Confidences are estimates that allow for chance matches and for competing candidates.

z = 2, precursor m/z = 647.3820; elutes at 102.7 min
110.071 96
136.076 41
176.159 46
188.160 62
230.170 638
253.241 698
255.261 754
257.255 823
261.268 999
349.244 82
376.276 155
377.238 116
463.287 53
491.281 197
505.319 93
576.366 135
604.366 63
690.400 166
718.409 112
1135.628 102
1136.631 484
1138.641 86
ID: [TMT6plex]-FNINAEK[TMT6plex], probability 99%
Modified residues: a TMT 6/10/11-plex tag on the N-terminus and a TMT 6/10/11-plex tag on K7
Chemical formula: C53[13C]8H98N12[15N]2O16
Mass error: +0.0 ppm
Matched intensity: 28%
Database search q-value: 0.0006
From protein: Filamin (MGAL_10B000650, A0A8B6DL76)
Location: 723-729
Measured neutral mass: 1292.749 Da
Residues the ladder does not order: none
Fragment annotation: 230.170 (tag ion); 491.281 (b2); 690.400 (y4); 376.276 (y1); 377.238 (b1); 718.409 (b4); 505.319 (y2); 349.244 (a1); 604.366 (b3); 463.287 (a2)

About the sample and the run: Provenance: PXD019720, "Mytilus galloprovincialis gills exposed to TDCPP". The analysed material came from Mytilus galloprovincialis. The sample: run type: fraction series; material: gills; mixed conditions: control, solvent control (acetone) and TDCPP 10 µg/L at 7 and 28 days; extract: high pH reversed-phase peptide fraction; fraction: fraction 6. Peptides were produced with trypsin as the protease. Which instrument? LTQ Orbitrap Elite.